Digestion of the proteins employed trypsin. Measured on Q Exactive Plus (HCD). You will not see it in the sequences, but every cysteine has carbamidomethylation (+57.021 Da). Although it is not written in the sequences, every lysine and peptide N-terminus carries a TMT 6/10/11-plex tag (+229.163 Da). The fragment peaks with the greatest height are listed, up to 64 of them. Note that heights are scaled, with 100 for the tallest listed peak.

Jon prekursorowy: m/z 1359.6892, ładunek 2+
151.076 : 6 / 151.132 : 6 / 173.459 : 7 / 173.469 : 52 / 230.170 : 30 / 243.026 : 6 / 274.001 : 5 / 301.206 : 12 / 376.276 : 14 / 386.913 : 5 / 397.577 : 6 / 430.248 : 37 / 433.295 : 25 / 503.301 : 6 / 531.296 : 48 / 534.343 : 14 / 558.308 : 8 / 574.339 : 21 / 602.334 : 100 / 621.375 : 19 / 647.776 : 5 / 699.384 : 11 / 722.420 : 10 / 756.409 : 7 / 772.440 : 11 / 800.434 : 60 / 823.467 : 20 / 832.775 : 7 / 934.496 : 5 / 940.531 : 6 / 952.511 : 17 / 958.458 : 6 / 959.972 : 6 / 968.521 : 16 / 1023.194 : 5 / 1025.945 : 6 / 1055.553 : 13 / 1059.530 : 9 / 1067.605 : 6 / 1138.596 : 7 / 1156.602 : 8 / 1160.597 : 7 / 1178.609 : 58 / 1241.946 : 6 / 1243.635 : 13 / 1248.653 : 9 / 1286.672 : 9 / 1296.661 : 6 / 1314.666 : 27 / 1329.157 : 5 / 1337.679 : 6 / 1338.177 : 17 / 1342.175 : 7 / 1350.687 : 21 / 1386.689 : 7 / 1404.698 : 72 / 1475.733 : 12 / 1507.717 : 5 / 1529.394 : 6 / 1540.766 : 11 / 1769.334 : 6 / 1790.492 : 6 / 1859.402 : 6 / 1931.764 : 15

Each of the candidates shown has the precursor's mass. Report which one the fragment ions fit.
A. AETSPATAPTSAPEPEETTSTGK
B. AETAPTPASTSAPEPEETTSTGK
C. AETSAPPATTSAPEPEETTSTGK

B, AETAPTPASTSAPEPEETTSTGK. In terms of matched b and y ions, the counts are 18 for A, 23 for B and 18 for C.

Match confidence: confident, 99%
Annotated peaks:
230.170  cleaved tag
301.206  b1
376.276  y1
430.248  b2
433.295  y2
503.301  a3
531.296  b3
534.343  y3
574.339  a4
602.334  b4
621.375  y4
699.384  b5
722.420  y5
772.440  a6
800.434  b6
823.467  y6
934.496  y7-H2O
940.531  a8
952.511  y7
959.972  y17^2+
968.521  b8
1055.553  b9
1138.596  b10-H2O
1156.602  b10
1160.597  y9-H2O
1178.609  y9
1243.635  b11
1286.672  a12
1296.661  b12-H2O
1314.666  b12
1350.687  parent-H2O^2+
1386.689  y11-H2O
1404.698  y11
1475.733  y12
1540.766  b14